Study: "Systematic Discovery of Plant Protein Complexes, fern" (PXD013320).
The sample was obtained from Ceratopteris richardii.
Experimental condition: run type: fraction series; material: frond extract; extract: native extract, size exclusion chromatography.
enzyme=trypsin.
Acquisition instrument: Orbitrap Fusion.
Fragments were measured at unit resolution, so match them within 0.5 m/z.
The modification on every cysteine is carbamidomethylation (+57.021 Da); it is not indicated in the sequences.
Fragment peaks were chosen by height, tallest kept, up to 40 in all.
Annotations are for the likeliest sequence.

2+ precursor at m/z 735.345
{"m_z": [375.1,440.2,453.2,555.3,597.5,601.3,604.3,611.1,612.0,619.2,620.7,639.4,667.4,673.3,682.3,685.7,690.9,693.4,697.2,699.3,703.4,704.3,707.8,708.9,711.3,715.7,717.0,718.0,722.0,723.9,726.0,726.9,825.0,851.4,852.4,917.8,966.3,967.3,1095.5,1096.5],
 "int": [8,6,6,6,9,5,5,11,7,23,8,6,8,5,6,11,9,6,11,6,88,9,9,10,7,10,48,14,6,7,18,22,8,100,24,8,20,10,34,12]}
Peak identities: 375.1 [b(4)], 601.3 [b(6)-H2O], 619.2 [b(6)], 667.4 [y(6)], 851.4 [y(8)], 852.4 [y(8) isotope], 966.3 [y(9)], 967.3 [y(9) isotope], 1095.5 [y(10)], 1096.5 [y(10) isotope]
Top candidate: GM[+15.9949]AVEDPSANHGLR (highly likely)
Modifications: oxidation on M2 | Calculated mass: 1468.6729 Da | Explained intensity: 39% | Bonds covered: 4 of 13 | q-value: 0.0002 | Protein's organism: Ceratopteris richardii